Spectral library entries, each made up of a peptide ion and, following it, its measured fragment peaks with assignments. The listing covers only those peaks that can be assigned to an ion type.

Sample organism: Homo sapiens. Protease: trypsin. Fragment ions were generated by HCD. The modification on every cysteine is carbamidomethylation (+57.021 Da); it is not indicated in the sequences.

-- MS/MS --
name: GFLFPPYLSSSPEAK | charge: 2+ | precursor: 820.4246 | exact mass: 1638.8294
idx	mass	Rel. Int.	assignment
1	205.098	359	b2
2	218.151	94	y2
3	261.125	97	internal PY
4	318.182	515	b3
5	444.243	109	y4
6	588.303	802	y11^2
7	705.339	99	y7
8	818.422	114	y8
9	981.485	97	y9
10	1078.541	396	y10
11	1175.601	999	y11
12	1322.648	83	y12
Conf.: 0.99

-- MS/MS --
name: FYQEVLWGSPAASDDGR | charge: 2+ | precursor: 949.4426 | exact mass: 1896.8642
idx	mass	Rel. Int.	assignment
1	232.141	291	y2
2	283.146	220	a2
3	439.205	262	b3
4	788.358	358	y8
5	875.382	311	y9
6	932.391	999	y10
7	1118.491	817	y11
8	1231.565	721	y12
9	1330.639	288	y13
Conf.: 0.99

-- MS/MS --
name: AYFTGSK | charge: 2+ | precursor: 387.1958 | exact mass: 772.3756
idx	mass	Rel. Int.	assignment
1	207.113	999	a2
2	234.145	275	y2
3	235.107	208	b2
4	291.169	272	y3
5	392.215	412	y4
6	539.282	700	y5
7	702.342	191	y6
Conf.: 0.99

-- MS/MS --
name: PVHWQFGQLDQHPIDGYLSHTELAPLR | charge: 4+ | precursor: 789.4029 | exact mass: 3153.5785
idx	mass	Rel. Int.	assignment
1	334.187	357	b3
2	385.257	168	y3
3	456.294	178	y4
4	468.768	143	y8^2
5	569.382	171	y5
6	648.328	127	b5
7	678.862	88	y12^2
8	698.415	370	y6
9	728.348	113	b12-H2O^2
10	736.372	315	y13^2
11	740.368	277	b19^3
12	784.907	106	prec-H2O^4
13	785.148	269	prec-NH3^4
14	785.397	117	prec-NH3^4+i
15	787.403	87	y21^3
16	795.393	128	b6
17	799.471	559	y7
18	832.436	265	y15-H2O^2
19	841.447	999	y15^2
20	901.453	105	y16-NH3^2
21	936.513	233	y8
22	941.144	142	y24^3
23	1009.983	120	b17^2
24	1110.020	169	b19^2
25	1136.644	134	y10
26	1208.563	150	b10
27	1336.633	302	b11
Conf.: 0.99